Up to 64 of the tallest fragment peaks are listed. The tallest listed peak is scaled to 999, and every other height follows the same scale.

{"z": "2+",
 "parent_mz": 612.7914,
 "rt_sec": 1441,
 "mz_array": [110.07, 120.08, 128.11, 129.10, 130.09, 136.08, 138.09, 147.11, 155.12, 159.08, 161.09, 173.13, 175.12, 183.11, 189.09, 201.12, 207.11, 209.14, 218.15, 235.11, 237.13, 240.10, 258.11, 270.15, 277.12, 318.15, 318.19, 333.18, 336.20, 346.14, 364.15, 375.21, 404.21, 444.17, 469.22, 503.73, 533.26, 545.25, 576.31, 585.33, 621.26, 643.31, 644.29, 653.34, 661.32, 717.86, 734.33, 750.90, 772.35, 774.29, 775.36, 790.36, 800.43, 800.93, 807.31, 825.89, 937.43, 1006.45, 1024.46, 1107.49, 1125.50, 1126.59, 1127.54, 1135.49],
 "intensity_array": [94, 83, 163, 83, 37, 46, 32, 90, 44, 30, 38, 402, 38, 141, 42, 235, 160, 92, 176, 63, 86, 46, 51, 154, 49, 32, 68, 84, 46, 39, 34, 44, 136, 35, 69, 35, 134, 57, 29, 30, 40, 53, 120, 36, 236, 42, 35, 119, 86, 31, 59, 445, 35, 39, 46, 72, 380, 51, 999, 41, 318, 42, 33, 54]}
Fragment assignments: 147.11 y1 +K; 218.15 y2 +A; 333.18 y3 +D; 404.21 y4 +A; 533.26 y5 +E; 661.32 y6 +Q; 790.36 y7 +E; 937.43 y8 +F; 469.22 y8^2+; 1024.46 y9 +S; 1125.50 y10 +T; 201.12 b2 +VT; 129.10 y1-H2O; 130.09 y1-NH3; 643.31 y6-H2O; 644.29 y6-NH3; 772.35 y7-H2O; 1006.45 y9-H2O; 503.73 y9-H2O^2+; 1107.49 y10-H2O; 183.11 b2-H2O; 270.15 b3-H2O; 173.13 a2; 161.09 int. TS-CO; 189.09 int. TS; 207.11 int. SF-CO; 235.11 int. SF; 240.10 int. EQ-H2O; 258.11 int. EQ; 277.12 int. FE; 346.14 int. SFE-H2O; 364.15 int. SFE; 444.17 int. QEAD; 120.08 immonium F
Best candidate: VTSFEQEADAK, almost certain
Precursor error: +1.0 ppm
Explained intensity: 76%
Cleavages seen: 10 of 10
Taxon: Toxoplasma gondii
Measured neutral mass: 1223.568 Da
Order taken from the database: none

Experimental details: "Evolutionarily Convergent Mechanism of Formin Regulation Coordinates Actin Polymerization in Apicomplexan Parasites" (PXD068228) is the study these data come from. The sample derives from Toxoplasma gondii ME49. The sample: strain: ME49; extract: in-gel tryptic digest. Protein cleavage by trypsin. The mass spectrometer used for acquisition was Orbitrap Eclipse.